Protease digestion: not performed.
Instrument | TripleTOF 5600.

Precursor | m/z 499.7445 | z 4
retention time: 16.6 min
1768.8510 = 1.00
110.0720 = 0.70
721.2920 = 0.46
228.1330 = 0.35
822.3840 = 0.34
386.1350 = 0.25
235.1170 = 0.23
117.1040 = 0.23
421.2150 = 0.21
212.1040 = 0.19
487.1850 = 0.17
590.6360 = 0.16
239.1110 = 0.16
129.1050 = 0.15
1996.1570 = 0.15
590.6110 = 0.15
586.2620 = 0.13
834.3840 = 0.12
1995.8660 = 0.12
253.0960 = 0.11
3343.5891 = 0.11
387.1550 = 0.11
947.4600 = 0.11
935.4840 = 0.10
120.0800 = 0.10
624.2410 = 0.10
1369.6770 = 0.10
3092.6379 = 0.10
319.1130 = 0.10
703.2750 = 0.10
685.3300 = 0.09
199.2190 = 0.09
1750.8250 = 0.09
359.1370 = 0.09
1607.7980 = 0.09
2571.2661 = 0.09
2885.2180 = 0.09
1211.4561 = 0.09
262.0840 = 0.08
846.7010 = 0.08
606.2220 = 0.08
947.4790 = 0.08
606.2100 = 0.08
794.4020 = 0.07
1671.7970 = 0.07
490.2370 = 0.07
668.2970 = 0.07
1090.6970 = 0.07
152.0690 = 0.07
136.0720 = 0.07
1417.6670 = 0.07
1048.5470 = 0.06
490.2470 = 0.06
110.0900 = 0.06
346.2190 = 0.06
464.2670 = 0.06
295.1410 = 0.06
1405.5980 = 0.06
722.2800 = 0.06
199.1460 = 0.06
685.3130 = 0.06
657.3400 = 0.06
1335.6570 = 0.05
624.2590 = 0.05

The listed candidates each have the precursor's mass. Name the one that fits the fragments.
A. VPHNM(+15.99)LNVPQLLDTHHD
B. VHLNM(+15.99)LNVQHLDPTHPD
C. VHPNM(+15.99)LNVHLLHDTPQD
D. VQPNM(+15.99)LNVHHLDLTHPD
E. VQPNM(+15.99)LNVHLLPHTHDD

E, i.e. VQPNM(+15.99)LNVHLLPHTHDD.

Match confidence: 0.99
Assigned peaks: 110.0720 is H immonium, 212.1040 is internal PN, 228.1330 is b2, 235.1170 is internal PH, 239.1110 is internal HT, 253.0960 is internal HD, 262.0840 is internal NM(+15.99), 359.1370 is internal PNM(+15.99), 386.1350 is y3, 421.2150 is b4-H2O, 464.2670 is internal LNVH, 487.1850 is y4, 586.2620 is b5, 606.2220 is y5-H2O, 624.2410 is y5, 685.3300 is internal PNM(+15.99)LNV, 703.2750 is y6-H2O, 721.2920 is y6, 834.3840 is y7, 947.4600 is y8, 1607.7980 is y14-CH4SO, 1671.7970 is y14, 1750.8250 is y15-H2O, 1768.8510 is y15